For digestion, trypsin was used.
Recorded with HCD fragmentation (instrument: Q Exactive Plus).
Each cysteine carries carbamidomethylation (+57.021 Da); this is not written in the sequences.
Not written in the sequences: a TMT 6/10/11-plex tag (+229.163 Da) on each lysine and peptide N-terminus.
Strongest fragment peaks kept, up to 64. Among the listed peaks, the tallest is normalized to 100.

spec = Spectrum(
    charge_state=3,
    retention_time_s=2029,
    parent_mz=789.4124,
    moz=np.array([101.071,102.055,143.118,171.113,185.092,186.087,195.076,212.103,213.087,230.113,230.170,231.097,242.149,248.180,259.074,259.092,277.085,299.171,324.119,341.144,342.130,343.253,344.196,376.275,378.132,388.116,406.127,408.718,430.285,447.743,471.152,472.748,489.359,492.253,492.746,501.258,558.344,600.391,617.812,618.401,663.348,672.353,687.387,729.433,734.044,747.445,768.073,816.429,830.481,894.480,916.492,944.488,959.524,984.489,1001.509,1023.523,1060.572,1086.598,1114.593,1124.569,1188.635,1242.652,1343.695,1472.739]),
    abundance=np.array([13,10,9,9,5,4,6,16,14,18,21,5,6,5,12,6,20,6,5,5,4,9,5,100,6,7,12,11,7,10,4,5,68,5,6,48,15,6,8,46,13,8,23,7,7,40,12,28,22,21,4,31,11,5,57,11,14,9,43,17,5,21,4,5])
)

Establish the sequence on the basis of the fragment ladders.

From precursor m/z 789.4124 and charge 3+, the neutral mass comes to 2365.215 Da.

y series, read from the C-terminus, starting from water plus a proton (19.018):
y1 376.275: +357.257 = K(+229.16)
y2 489.359: +113.084 = L/I
y3 618.401: +129.042 = E
y4 747.445: +129.044 = E
y5 894.480: +147.035 = M(+15.99)
y6 1023.523: +129.043 = E
y7 1124.569: +101.046 = T
Intact peptide (MH+) less the final y ion: 1241.65 = an unassigned stretch

b ladder, starting at 1.007 for a proton, read from the N-terminus:
b1 343.253: +342.246 = L/I with the terminal +229.16
b2 430.285: +87.032 = S
b3 558.344: +128.059 = Q
b4 687.387: +129.043 = E
b5 816.429: +129.042 = E
b6 944.488: +128.059 = Q
b7 1001.509: +57.021 = G
b8 1114.593: +113.084 = L/I
b9 1242.652: +128.059 = Q
b10 1343.695: +101.043 = T
b11 1472.739: +129.044 = E

The peptide assignment is LSQEEQGLQTEM(+15.99)EELK, for which the calculated mass is 2365.209 Da. The mass differences alone cannot distinguish L from I.

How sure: 99%
Assignments: 101.071 immonium Q | 102.055 immonium E | 143.118 internal-GL-CO | 171.113 internal-GL | 186.087 internal-QG | 212.103 internal-QT-H2O | 213.087 internal-TE-H2O | 230.113 internal-QT | 230.170 cleaved tag | 231.097 internal-TE | 242.149 internal-LQ | 259.074 internal-EM(+15.99)-H2O | 259.092 internal-EE | 277.085 internal-EM(+15.99) | 299.171 internal-QGL | 343.253 b1 | 376.275 y1 | 378.132 internal-TEM(+15.99) | 388.116 internal-EM(+15.99)E-H2O | 406.127 internal-EM(+15.99)E | 430.285 b2 | 447.743 y5++ | 489.359 y2 | 558.344 b3 | 600.391 y3-H2O | 617.812 y8-H2O++ | 618.401 y3 | 687.387 b4 | 729.433 y4-H2O | 747.445 y4 | 768.073 p-CH4SO+++ | 816.429 b5 | 830.481 y5-CH4SO | 894.480 y5 | 916.492 a6 | 944.488 b6 | 959.524 y6-CH4SO | 984.489 b7-NH3 | 1001.509 b7 | 1023.523 y6 | 1060.572 y7-CH4SO | 1086.598 a8 | 1114.593 b8 | 1124.569 y7 | 1188.635 y8-CH4SO | 1242.652 b9 | 1343.695 b10 | 1472.739 b11